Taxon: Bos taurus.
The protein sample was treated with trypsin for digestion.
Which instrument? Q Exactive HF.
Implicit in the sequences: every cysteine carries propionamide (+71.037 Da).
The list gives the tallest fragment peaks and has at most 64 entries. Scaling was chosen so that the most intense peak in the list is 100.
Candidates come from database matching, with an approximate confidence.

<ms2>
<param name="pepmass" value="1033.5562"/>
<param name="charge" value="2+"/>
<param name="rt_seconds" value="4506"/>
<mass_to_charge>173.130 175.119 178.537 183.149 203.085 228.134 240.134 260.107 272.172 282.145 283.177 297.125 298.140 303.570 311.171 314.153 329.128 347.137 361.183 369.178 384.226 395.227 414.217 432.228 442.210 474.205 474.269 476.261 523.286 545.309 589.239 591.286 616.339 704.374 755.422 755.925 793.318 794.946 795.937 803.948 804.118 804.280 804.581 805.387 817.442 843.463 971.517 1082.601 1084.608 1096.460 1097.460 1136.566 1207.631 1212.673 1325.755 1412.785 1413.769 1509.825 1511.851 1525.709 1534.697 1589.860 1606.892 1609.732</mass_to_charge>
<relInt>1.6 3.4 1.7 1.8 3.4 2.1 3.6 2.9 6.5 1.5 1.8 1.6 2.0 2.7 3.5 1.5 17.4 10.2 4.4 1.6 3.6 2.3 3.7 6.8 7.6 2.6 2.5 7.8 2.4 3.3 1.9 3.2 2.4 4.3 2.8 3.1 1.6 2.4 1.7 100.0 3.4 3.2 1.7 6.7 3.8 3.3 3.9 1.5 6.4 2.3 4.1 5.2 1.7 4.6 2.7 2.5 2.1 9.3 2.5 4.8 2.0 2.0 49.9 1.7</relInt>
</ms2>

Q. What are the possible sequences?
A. MAGSIPPSLQLQNLAALGER
Probability: 99%

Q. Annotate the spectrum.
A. 175.119: y1; 361.183: y3; 474.269: y4; 545.309: y5; 616.339: y6; 843.463: y8; 971.517: y9; 1084.608: y10; 1212.673: y11; 1325.755: y12; 1412.785: y13; 1509.825: y14; 755.422: y14^2; 1606.892: y15; 803.948: y15^2; 203.085: b2; 260.107: b3; 347.137: b4; 1589.860: y15-NH3; 794.946: y15-H2O^2; 329.128: b4-H2O; 442.210: b5-H2O; 228.134: internal-NL; 282.145: internal-PPS; 395.227: internal-SIPP; 523.286: internal-PPSLQ; 755.925: y14^2 isotope